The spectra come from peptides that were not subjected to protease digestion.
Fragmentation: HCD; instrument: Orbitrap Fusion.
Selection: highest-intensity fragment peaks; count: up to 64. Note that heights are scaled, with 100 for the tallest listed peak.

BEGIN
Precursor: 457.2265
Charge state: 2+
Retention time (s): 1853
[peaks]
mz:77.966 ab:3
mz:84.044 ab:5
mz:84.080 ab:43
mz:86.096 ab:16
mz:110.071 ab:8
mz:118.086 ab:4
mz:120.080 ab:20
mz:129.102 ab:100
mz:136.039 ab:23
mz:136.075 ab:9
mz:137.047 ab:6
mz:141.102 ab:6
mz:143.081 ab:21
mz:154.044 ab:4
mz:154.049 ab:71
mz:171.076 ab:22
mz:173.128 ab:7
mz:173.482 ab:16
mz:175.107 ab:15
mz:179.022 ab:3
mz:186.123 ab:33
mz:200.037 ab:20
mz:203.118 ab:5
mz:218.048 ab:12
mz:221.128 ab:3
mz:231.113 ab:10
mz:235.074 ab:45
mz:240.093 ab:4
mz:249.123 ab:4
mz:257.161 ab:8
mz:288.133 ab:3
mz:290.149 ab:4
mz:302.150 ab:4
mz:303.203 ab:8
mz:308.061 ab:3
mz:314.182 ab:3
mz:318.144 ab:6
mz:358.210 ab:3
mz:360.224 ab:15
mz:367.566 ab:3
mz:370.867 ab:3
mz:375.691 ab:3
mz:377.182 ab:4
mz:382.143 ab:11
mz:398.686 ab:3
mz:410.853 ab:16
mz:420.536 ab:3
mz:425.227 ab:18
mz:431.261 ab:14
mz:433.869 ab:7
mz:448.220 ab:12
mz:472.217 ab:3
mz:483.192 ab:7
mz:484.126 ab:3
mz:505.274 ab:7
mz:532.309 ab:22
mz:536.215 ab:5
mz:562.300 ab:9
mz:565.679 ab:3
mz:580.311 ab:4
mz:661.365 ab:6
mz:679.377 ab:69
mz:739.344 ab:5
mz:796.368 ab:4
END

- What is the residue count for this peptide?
  Residues: 9.

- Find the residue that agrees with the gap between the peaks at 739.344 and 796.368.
  With a residue mass of 57.021, glycine (G) matches the gap of 57.024.

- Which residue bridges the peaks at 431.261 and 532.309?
  Between the peaks lies a gap of 101.048, matching threonine (T), for which the residue mass is 101.048.

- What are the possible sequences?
  #1 SM(+15.99)FTAGKGV (confidence 99%)

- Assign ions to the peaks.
  84.080 imm K-NH3, 118.086 y1, 120.080 imm F, 171.076 b2-CH4SO, 175.107 y2, 235.074 b2, 257.161 AGK internal, 303.203 y3, 314.182 AGKG internal, 318.144 b3-CH4SO, 358.210 TAGK internal, 360.224 y4, 377.182 FTAG internal, 382.143 b3, 398.686 b8^2+, 425.227 p-CH4SO^2+, 431.261 y5, 448.220 p-H2O^2+, 483.192 b4, 532.309 y6, 536.215 b5-H2O, 661.365 y7-H2O, 679.377 y7, 739.344 b7, 796.368 b8

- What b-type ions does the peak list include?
  b2, b3, b4, b7 and b8.